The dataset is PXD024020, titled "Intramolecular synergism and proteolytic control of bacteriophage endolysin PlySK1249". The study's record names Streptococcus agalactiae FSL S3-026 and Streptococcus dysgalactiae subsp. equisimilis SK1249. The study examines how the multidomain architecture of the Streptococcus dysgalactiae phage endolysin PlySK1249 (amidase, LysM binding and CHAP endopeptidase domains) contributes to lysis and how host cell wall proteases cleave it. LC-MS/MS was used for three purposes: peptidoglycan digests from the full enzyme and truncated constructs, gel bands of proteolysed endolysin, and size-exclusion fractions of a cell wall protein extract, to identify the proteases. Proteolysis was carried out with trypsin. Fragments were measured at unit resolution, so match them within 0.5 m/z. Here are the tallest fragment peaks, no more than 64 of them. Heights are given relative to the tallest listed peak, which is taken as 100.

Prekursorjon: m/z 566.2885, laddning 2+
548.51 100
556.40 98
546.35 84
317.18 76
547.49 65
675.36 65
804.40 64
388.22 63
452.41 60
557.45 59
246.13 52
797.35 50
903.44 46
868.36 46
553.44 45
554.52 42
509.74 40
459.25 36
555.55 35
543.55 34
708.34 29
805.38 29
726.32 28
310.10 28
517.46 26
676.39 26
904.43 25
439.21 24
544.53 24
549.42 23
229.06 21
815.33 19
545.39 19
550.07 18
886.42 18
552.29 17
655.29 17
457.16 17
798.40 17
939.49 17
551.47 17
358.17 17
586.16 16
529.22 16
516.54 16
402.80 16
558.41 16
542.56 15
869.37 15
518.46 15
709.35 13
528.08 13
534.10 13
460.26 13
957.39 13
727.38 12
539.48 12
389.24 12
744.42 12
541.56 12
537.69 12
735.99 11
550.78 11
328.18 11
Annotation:
b2 229.06
y2 246.13
b3-H2O 310.10
y3 317.18
b3 328.18
y4 388.22
y4 13C 389.24
y8++ 402.80
b4-H2O 439.21
y9++ 452.41
b4 457.16
y5 459.25
y5 13C 460.26
y6-NH3 529.22
y6 546.35
b6-H2O 655.29
y7 675.36
y7 13C 676.39
b7-H2O 726.32
b7-H2O 13C 727.38
b7 744.42
b8-H2O 797.35
b8-H2O 13C 798.40
y8 804.40
y8 13C 805.38
b8 815.33
b9-H2O 868.36
b9-H2O 13C 869.37
b9 886.42
y9 903.44
y9 13C 904.43
b10-H2O 939.49
b10 957.39
Leading candidate: EVVEESAAAAR (almost certain)
Elemental formula: C46H78N14O19 | Monoisotopic mass: 1130.5568 Da | Mass error: +5.0 ppm | Intensity explained: 54% | Bond coverage: 9 of 10